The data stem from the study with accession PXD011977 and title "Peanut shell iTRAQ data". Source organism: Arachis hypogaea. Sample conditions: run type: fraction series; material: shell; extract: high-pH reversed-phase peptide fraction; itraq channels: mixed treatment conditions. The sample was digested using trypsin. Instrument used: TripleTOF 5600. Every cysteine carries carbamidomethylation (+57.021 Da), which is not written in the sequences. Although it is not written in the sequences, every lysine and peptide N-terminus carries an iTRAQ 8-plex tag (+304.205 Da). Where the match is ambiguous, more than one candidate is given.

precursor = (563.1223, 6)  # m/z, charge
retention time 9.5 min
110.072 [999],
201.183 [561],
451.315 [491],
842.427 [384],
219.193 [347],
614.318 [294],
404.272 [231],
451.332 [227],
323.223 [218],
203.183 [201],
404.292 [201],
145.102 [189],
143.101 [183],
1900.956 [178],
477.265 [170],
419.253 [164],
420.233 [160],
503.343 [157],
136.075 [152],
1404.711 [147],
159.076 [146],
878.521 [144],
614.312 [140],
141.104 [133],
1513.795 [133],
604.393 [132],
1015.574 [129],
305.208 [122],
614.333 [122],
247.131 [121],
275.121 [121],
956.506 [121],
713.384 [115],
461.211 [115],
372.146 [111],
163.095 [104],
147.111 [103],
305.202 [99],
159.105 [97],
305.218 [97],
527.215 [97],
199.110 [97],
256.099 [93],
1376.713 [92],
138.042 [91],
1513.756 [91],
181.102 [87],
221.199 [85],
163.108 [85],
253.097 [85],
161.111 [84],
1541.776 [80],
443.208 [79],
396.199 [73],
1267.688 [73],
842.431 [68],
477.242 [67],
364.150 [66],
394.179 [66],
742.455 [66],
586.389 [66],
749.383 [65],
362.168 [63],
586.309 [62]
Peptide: VVTHHHHDHHYITPTFDASDSALK 0.90
PTMs: only the fixed ones
Mass error: -9.2 ppm
Matched intensity: 30%
Backbone bonds with an ion: 8 of 23
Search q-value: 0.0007
Measured neutral mass: 3372.690 Da
Annotation: immonium H = 110.07 | immonium Y = 136.08 | internal TFD = 364.15 | y5^2 = 419.25 | y1 = 451.32 | b2 = 503.34 | b3-H2O = 586.39 | b3 = 604.39 | b5 = 878.52 | b6 = 1015.57 | a9 = 1376.71 | b9 = 1404.71 | b10 = 1541.78 | b13-H2O = 1900.96